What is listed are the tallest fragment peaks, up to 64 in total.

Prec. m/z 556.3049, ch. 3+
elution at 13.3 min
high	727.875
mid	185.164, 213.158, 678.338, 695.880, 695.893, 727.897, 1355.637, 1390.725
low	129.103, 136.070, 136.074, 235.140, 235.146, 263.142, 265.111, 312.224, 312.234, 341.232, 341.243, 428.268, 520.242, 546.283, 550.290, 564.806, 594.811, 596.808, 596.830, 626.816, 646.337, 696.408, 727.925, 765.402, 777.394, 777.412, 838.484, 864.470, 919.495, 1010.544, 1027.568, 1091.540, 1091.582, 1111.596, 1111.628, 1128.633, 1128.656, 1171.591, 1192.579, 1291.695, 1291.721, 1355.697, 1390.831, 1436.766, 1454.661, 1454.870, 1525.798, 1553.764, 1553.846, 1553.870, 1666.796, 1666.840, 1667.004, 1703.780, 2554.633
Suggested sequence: IVVYTGDRTVM[+15.9949]GRIA
Confidence in the match: 90%
Elemental formula: C72H123N21O22S | Monoisotopic mass: 1665.8872 Da | Precursor error: +3.4 ppm | Bond coverage: 6 of 14 | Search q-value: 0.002 | From protein: Sodium/potassium-transporting ATPase subunit alpha-1 (ATP1A1, P05023) | Position in protein: 257-271 | Observed mass: 1665.893 Da
Fragment matches:
727.88 → y13^2+
678.34 → y12^2+
213.16 → b2
1390.73 → y13-CH4SO
185.16 → a2
695.88 → y13-CH4SO^2+
646.34 → b12-NH3^2+
596.81 → y11^2+
777.41 → y14^2+
1553.85 → y14
1192.58 → y11
1091.58 → y10
919.50 → y8
341.23 → y3-H2O
1355.70 → y12
1027.57 → y10-CH4SO
564.81 → y11-CH4SO^2+
546.28 → y10^2+
235.15 → internal VY-CO
136.07 → imm Y
263.14 → internal VY
550.29 → prec-H2O^3+
312.22 → b3
1436.77 → y13-H2O

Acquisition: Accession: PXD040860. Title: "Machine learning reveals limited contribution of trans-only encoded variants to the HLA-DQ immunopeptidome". Biological source: Homo sapiens. Conditions of this sample: run type: fraction series; strain: IHW09031; material: HLA-homozygous B lymphoblastoid cells; medium: RPMI with 15% fetal bovine serum and sodium pyruvate; extract: HLA-DQ-bound peptides (SPVL3 antibody affinity eluate); fraction: RP-HPLC fraction 21. Undigested sample; no protease applied. Acquired on TripleTOF 5600.